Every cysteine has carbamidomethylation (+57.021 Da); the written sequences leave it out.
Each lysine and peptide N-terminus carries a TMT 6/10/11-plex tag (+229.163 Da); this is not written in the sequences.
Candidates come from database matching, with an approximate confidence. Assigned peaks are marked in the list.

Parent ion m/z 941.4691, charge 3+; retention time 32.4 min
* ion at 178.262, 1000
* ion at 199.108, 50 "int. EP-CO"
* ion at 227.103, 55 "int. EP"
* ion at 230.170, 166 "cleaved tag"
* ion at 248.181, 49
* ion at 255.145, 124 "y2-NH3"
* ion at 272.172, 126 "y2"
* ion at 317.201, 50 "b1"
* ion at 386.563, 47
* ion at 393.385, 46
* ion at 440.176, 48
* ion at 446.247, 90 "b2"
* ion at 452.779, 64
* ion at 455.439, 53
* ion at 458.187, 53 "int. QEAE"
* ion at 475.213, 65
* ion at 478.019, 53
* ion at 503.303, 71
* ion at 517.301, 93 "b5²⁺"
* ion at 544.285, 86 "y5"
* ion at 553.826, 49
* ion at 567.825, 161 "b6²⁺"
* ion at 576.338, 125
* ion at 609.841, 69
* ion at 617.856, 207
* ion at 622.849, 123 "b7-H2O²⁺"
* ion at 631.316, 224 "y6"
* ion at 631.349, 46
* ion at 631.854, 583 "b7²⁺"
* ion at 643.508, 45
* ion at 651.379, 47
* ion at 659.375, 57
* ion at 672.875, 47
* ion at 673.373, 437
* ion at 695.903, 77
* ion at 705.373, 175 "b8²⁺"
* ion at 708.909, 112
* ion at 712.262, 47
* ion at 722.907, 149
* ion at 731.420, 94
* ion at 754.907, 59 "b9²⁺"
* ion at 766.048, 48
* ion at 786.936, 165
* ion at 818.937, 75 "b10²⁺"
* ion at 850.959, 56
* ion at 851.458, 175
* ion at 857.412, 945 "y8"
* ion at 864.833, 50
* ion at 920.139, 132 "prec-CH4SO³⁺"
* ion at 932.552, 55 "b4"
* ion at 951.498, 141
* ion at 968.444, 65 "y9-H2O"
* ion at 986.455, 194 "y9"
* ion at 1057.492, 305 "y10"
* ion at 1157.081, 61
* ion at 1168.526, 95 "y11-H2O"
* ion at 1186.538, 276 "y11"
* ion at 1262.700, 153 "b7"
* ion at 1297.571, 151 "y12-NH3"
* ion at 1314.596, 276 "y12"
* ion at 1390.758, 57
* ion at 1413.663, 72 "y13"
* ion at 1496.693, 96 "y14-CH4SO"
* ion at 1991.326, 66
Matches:
* SEKETTQM(ox)VQEAEPESGSQPR	very strong, 99%
Elemental formula: C110[13C]8H194N30[15N]2O45S | Monoisotopic mass: 2821.3806 Da | Precursor mass error: +1.7 ppm | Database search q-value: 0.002 | Precursor neutral mass: 2821.385 Da

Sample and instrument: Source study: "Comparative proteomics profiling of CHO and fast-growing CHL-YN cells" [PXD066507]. Sample species: Cricetulus griseus. Recorded for this sample: tmt channels: CHO-K1-IgG cells, CHL-YN-IgG cells, lung tissue (triplicates); fraction: 24. Peptides were generated by digestion with trypsin. Run on Orbitrap Fusion Lumos, fragmented with HCD.